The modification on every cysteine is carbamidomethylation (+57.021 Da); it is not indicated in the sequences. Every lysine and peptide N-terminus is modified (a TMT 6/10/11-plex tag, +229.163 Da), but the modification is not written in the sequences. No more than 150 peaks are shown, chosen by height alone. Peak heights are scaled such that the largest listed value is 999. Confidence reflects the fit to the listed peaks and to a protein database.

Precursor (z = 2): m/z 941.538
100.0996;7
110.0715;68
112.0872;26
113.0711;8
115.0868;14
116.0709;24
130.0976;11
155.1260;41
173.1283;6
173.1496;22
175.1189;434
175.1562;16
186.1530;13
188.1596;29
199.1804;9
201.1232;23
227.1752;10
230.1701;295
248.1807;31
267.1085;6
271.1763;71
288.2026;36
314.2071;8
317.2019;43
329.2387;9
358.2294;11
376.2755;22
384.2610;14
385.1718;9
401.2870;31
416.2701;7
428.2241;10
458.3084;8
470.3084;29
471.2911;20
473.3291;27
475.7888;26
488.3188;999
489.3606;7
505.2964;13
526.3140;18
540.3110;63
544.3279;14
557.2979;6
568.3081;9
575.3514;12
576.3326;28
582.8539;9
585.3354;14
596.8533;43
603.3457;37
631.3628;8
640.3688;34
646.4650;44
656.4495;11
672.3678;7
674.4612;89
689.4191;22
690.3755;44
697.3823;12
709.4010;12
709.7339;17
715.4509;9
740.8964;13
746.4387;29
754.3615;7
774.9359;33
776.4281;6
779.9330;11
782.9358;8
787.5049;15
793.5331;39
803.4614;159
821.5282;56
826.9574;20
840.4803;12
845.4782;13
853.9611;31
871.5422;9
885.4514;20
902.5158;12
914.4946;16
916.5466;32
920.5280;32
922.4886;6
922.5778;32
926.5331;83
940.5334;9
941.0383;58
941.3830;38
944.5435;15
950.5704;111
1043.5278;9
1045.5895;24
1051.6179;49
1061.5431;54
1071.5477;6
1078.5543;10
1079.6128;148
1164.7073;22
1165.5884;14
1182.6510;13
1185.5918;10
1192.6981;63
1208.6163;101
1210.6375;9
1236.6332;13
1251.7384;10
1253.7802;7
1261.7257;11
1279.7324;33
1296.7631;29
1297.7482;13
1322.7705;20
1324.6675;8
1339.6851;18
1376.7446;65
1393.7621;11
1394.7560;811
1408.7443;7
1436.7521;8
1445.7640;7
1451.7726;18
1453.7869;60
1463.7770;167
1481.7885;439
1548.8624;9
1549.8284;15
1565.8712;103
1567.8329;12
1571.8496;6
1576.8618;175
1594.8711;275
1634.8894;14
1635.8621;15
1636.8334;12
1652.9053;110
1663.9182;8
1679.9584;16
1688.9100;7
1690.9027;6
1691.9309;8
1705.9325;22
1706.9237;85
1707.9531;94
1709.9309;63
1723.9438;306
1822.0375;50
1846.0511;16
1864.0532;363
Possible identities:
  SKFEELSDSLIR - 99%
Mods: only the fixed ones; Formula: C78[13C]8H142N18[15N]2O26; Monoisotopic mass: 1881.0613 Da; Bond coverage: 11 of 11; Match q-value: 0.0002; Order not fixed by the main ion series: none
Marked peaks:
112.0872,imm R-NH3
173.1283,int LS-CO
175.1189,y1+
199.1804,int LI-CO
201.1232,int LS
227.1752,int LI
230.1701,tag ion
271.1763,y2-NH3+
288.2026,y2+
314.2071,int SLI
317.2019,b1+
384.2610,y3-NH3+
401.2870,y3+
470.3084,y4-H2O+
471.2911,y4-NH3+
488.3188,y4+
585.3354,y5-H2O+
596.8533,b6++
603.3457,y5+
631.3628,b7-H2O++
640.3688,b7++
646.4650,a2+
656.4495,b2-H2O+
672.3678,y6-H2O+
674.4612,b2+
690.3755,y6+
793.5331,a3+
803.4614,y7+
821.5282,b3+
845.4782,b11-H2O++
914.4946,y8-H2O+
922.5778,a4+
950.5704,b4+
1043.5278,y9-H2O+
1051.6179,a5+
1061.5431,y9+
1079.6128,b5+
1164.7073,a6+
1192.6981,b6+
1208.6163,y10+
1251.7384,a7+
1261.7257,b7-H2O+
1279.7324,b7+
1376.7446,b8-H2O+
1394.7560,b8+
1453.7869,a9+
1463.7770,b9-H2O+
1481.7885,b9+
1565.8712,y11+
1576.8618,b10-H2O+
1594.8711,b10+
1679.9584,a11+
1707.9531,b11+

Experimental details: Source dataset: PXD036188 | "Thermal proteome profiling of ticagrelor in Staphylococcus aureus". The analysed material came from Staphylococcus aureus. Conditions of this sample: tmt mix: ticagrelor doses and temperatures (2D thermal proteome profiling). The peptides result from digestion with trypsin. Recorded on Q Exactive.